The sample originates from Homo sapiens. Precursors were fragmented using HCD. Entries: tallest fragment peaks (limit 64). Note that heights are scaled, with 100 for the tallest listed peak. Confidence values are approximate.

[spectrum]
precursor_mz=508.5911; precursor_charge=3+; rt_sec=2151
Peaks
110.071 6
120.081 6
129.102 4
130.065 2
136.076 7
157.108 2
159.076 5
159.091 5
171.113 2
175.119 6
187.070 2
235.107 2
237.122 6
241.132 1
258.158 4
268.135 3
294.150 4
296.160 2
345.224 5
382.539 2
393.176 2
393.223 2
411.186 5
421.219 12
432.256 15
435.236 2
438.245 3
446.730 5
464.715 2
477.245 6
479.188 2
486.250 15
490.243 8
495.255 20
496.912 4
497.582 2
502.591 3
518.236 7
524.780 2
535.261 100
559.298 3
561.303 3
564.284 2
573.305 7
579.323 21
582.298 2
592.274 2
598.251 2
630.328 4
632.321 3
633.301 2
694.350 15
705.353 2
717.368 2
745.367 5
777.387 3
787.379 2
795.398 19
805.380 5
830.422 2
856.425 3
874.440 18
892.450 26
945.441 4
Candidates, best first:
1) RTYNPPTDFSGLR - 99%
Formula: C67H102N20O21 | Bonds covered: 10 of 12 | Protein's organism: Homo sapiens | Residues the ladder does not order: R1-T2, G11-L12
Assigned peaks:
120.081  imm F
136.076  imm Y
157.108  y1-H2O
171.113  int. GL
175.119  y1
235.107  int. FS
241.132  b2-NH3
258.158  b2
268.135  b4++
296.160  int. PPT
345.224  y3
393.223  a3
411.186  int. PPTD
421.219  b3
432.256  y4
446.730  y8++
464.715  b8-NH3++
486.250  y9-H2O++
495.255  y9++
502.591  prec-H2O+++
518.236  b4-NH3
535.261  b4
579.323  y5
632.321  b5
694.350  y6
777.387  y7-H2O
795.398  y7
830.422  b7
874.440  y8-H2O
892.450  y8
945.441  b8